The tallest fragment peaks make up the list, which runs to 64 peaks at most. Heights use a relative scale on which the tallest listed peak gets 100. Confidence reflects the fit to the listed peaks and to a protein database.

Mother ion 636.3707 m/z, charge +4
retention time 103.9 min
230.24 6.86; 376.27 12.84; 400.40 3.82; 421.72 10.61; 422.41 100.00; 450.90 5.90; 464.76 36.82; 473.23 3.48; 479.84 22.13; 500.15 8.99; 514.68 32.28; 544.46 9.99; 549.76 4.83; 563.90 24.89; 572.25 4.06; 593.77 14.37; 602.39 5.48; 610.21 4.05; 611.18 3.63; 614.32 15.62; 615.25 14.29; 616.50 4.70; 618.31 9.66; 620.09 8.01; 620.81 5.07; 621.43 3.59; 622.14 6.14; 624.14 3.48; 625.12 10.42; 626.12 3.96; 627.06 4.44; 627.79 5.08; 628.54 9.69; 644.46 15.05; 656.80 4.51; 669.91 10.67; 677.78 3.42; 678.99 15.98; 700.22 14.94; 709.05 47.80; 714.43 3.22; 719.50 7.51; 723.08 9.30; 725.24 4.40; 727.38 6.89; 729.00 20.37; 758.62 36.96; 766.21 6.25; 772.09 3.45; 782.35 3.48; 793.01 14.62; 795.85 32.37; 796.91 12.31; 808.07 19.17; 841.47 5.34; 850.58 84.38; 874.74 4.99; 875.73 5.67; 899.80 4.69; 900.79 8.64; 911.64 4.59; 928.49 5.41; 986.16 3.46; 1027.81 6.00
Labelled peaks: [(422.41, "y5^2"), (850.58, "b13^2"), (709.05, "y10^2"), (758.62, "y11^2"), (464.76, "b6^2"), (514.68, "b7^2"), (563.90, "b8^2"), (479.84, "y6^2"), (808.07, "y12^2"), (678.99, "b10^2"), (614.32, "y3-NH3"), (644.46, "y9^2"), (793.01, "b12^2"), (593.77, "y8^2"), (376.27, "y1"), (669.91, "b10-H2O^2"), (544.46, "y7^2 or a3"), (628.54, "b9^2"), (723.08, "b17^3"), (928.49, "b6"), (572.25, "b3"), (400.40, "b5^2"), (986.16, "y15^2")]
Sequence: (+229.16)-RGEK(+42.01)GEVVETVEDVIVRK(+229.16)
Probability: 0.99
Mods: a TMT 6/10/11-plex tag on the N-terminus, acetylation on K4 and a TMT 6/10/11-plex tag on K18 | Formula: C105[13C]8H194N28[15N]2O35 | Precursor error: +0.2 ppm | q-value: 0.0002 | Protein match: Bromodomain-containing protein 8 (BRD8, Q9H0E9) | Residues: 82-99 | Neutral mass: 2541.454 Da | Residues the ladder does not order: R1-E3, K4-G5, V11-E12, V14-R17

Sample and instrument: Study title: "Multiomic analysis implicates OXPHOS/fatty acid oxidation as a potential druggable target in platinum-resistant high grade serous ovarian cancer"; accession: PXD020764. This sample is of Homo sapiens origin. Sample conditions: material: cells; health: high grade serous ovarian cancer; extract: acetyl-lysine peptide enrichment (acetylome); multiplexed conditions: cell line pairs (platinum-sensitive and resistant), carboplatin 8 h, 24 h or vehicle, plus bridge channel. Peptides were generated by digestion with trypsin. Fragmentation by CID; spectra measured on Orbitrap Fusion. Fragment m/z values are accurate only to about 0.5.